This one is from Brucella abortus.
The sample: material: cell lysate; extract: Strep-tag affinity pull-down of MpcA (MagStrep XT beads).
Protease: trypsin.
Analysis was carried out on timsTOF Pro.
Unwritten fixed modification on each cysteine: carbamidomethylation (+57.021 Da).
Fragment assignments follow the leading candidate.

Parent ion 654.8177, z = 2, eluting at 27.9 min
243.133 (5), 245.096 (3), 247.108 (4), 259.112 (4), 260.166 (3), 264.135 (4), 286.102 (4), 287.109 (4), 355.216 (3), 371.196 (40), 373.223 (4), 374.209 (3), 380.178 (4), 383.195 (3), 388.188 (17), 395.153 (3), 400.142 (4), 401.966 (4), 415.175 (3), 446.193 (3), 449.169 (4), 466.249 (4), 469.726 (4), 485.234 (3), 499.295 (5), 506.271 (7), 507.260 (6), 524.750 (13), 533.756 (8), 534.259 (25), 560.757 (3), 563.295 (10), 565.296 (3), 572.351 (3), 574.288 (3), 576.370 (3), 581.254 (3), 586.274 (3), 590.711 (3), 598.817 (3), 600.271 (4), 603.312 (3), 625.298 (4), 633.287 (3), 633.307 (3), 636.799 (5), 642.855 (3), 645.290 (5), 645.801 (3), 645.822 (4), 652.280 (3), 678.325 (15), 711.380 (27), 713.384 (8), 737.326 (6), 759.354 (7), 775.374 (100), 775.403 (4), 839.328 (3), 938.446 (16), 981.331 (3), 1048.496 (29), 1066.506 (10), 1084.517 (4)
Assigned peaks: {"243.133": "b(2)", "371.196": "b(3)", "388.188": "y(6)++", "469.726": "y(7)++", "524.750": "y(8)-H2O++", "533.756": "y(8)++", "534.259": "b(4)", "563.295": "y(4)", "645.801": "p-H2O++", "678.325": "y(5)", "711.380": "y(6)-CH4SO", "775.374": "y(6)", "938.446": "y(7)", "1048.496": "y(8)-H2O", "1066.506": "y(8)"}
Candidates:
- LEQYPDQLM[+15.9949]R (confident)
Modifications: oxidation on M9 | Elemental formula: C56H89N15O19S | Monoisotopic mass: 1307.6180 Da | Precursor mass error: +2.2 ppm | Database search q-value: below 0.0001 | Protein match: ATP-dependent protease subunit HslV (hslV, Q57AH8) | Precursor neutral mass: 1307.621 Da | Order taken from the database: L1-E2, Q7-R10